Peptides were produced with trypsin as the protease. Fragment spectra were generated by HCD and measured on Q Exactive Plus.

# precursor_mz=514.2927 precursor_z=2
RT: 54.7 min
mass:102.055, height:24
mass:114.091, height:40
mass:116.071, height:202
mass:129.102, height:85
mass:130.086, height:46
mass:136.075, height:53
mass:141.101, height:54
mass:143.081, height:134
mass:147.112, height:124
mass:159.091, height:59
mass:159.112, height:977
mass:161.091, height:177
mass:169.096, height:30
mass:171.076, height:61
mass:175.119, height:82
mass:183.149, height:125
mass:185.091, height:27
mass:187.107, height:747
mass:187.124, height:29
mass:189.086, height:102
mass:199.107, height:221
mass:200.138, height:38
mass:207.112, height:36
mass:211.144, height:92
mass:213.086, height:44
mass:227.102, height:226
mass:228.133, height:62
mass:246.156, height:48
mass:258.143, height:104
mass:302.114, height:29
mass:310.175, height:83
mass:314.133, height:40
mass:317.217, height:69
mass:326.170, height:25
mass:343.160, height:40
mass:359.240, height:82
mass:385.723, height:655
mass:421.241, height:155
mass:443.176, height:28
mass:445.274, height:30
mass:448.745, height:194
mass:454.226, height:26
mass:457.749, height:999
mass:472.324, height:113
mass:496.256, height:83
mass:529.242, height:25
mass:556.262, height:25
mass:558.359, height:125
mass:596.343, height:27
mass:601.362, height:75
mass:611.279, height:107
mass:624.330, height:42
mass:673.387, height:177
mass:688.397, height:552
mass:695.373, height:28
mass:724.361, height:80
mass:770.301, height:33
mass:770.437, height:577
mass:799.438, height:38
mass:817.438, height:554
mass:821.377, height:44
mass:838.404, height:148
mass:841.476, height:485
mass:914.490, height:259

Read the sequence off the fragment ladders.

The neutral mass is 1026.571 Da for the 2+ precursor at m/z 514.2927.

Stepping through the y ions from the C-terminus, beginning from water plus a proton (19.018):
y1 175.119: +156.101 = R
y2 246.156: +71.037 = A
y3 359.240: +113.084 = L/I
y4 472.324: +113.084 = L/I
y5 601.362: +129.038 = E
y6 688.397: +87.035 = S
y7 817.438: +129.041 = E
y8 914.490: +97.052 = P
Final y -> MH+: 113.09 = L/I

b ladder, read from the N-terminal end, beginning with a proton (1.007):
b2 211.144: +210.137 = tentatively L/I + P, order unknown
b ion 556.262: +345.118 = a stretch that the mass alone does not identify

Matched to LPESEILAR, 1026.571 Da calc. Telling L from I takes more than these masses.

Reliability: 99%
Peak annotations:
- 175.119: y(1) +R
- 246.156: y(2) +A
- 359.240: y(3) +L
- 472.324: y(4) +I
- 601.362: y(5) +E
- 688.397: y(6) +S
- 817.438: y(7) +E
- 914.490: y(8) +P
- 457.749: y(8)^2+
- 211.144: b(2) +LP
- 556.262: b(5) +ESE
- 448.745: y(8)-H2O^2+
- 183.149: a(2)
- 314.133: int(PES)
- 443.176: int(PESE)
- 102.055: E immonium
Likely interfering peptide: SVAPDLQGLK (2+, m/z 514.29): y(1) 147.112, b(2) 187.107, b(3) 258.143, y(3) 317.217, y(4) 445.274, y(5) 558.359, y(6) 673.387, y(7) 770.437, y(8) 841.476